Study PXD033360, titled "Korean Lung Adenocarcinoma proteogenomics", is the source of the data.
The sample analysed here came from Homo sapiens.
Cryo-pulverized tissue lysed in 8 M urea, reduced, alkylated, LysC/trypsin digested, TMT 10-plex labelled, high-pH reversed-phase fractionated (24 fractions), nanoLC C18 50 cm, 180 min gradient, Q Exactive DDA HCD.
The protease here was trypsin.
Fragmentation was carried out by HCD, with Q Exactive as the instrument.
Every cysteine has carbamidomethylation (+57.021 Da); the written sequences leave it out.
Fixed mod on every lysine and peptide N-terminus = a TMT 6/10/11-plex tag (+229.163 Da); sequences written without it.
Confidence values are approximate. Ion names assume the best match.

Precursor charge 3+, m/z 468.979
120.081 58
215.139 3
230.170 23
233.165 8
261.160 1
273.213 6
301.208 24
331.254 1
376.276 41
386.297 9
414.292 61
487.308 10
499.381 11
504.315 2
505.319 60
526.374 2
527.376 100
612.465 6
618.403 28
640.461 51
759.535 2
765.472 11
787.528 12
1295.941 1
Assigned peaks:
376.276: y1
505.319: y2
618.403: y3
765.472: y4
301.208: b1
414.292: b2
527.376: b3
640.461: b4
787.528: b5
487.308: y2-H2O
273.213: a1
386.297: a2
499.381: a3
612.465: a4
759.535: a5
233.165: internal IF-CO
261.160: internal IF
120.081: F immonium
230.170: tag ion
Rank 1: ALLIFLEK (almost certain)
Matched intensity: 98%; Cleavages seen: 7 of 7; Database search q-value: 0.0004; Organism: Homo sapiens